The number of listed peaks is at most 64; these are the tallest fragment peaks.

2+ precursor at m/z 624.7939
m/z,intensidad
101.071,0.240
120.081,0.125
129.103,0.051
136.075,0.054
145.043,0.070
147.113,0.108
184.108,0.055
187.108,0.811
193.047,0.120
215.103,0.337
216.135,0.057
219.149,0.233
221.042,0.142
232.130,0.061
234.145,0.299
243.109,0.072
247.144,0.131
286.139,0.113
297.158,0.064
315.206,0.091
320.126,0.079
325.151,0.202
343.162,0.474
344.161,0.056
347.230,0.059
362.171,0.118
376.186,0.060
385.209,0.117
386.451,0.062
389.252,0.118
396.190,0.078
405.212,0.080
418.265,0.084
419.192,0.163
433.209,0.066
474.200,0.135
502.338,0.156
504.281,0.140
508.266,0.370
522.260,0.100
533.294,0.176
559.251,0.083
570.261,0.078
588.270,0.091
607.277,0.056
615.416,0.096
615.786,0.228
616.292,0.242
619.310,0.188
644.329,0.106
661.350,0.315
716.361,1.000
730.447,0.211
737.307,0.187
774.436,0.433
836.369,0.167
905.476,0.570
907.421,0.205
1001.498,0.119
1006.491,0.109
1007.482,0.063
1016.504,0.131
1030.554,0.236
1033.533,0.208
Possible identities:
1. QNVAVNELC[Methylthio]GR	90%
Modified residues: methylthio (MMTS) blocking on C9
Share of listed intensity explained: 15%
Bonds covered: 4 of 10
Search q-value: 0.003
Organism: Homo sapiens
Interpreted peaks: a1 101.071, b2 243.109, b3-17 325.151, b4-17 396.190, precursor-18^2+ 615.786, precursor-17^2+ 616.292, y6 737.307, y7 836.369, y8 907.421, y9 1006.491

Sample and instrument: The material is from Homo sapiens. Conditions of this sample: strain: HEK293T; material: whole-cell lysate; extract: none (whole-cell digest); pool: Control-PEROXO and HA-PEROXO cells combined, high pH fractionated. Protease: trypsin. Instrument for these spectra: Q Exactive HF-X.